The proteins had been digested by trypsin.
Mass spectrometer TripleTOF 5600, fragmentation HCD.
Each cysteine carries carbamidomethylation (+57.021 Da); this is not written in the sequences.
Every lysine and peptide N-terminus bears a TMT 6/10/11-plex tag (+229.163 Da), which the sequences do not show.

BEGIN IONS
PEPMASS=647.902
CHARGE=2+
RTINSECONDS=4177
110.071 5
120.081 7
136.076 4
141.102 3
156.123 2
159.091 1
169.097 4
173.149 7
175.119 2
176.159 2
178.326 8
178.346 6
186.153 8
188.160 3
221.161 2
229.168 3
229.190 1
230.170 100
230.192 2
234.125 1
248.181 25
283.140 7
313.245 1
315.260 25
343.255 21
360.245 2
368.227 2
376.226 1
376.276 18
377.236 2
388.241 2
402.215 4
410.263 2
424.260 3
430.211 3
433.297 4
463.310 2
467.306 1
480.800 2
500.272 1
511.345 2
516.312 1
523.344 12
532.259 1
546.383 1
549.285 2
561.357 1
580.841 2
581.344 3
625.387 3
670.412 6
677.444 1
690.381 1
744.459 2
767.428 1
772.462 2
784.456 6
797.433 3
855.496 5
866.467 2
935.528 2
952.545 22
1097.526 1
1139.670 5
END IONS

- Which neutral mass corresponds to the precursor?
  It comes to 1293.789 Da, via (m/z − 1.00728) × 2.

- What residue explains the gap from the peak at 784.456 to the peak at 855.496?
  Difference 71.040, in line with alanine (A) (residue mass 71.037).

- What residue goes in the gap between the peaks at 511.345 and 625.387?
  The peaks are 114.042 apart, matching asparagine (N) with residue mass 114.043.

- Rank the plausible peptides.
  {"LPANFFK": "near certain, 99%"}

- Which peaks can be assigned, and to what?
  y1 = 376.276, y2 = 523.344, y3 = 670.412, y4 = 784.456, y5 = 855.496, y6 = 952.545, b1 = 343.255, b3 = 511.345, b4 = 625.387, b5 = 772.462, y4-NH3 = 767.428, y6-NH3 = 935.528, a1 = 315.260, a5 = 744.459, PAN internal = 283.140, PANF internal = 430.211, imm F = 120.081, tag ion = 230.170